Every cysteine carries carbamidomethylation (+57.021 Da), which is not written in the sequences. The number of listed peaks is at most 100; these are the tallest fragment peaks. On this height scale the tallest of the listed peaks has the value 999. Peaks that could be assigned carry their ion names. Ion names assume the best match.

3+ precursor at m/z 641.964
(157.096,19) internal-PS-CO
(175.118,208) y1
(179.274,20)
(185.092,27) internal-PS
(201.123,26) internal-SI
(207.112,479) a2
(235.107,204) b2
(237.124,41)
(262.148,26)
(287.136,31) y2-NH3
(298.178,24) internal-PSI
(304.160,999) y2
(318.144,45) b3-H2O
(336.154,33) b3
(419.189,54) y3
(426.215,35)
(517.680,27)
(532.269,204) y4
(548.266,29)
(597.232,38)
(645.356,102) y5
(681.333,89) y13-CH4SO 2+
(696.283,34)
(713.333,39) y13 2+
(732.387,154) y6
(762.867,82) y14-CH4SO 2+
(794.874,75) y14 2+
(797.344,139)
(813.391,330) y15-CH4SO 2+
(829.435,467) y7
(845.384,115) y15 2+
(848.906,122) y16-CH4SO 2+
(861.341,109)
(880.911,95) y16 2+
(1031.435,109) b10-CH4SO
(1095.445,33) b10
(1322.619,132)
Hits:
1) YATYAM[+15.9949]LAGDPSILDER with a sodium ion in place of a proton (+21.982 Da); the site is not settled, strong
Precursor neutral mass: 1922.870 Da

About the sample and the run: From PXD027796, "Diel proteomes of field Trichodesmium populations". Hand-picked colonies rinsed in filtered seawater, collected on 0.2 µm filters and flash frozen; SDS protein extraction, tube-gel trypsin digestion; 4 h C18 nanoLC gradient on a Q Exactive HF, MS1 m/z 380-1280, data-dependent acquisition. Conditions of this sample: organism: Trichodesmium; material: colonies of mixed morphology; setting: open ocean surface, subtropical Atlantic; extract: SDS protein extract, tryptic digest. Proteolysis: trypsin. Instrument | Q Exactive HF.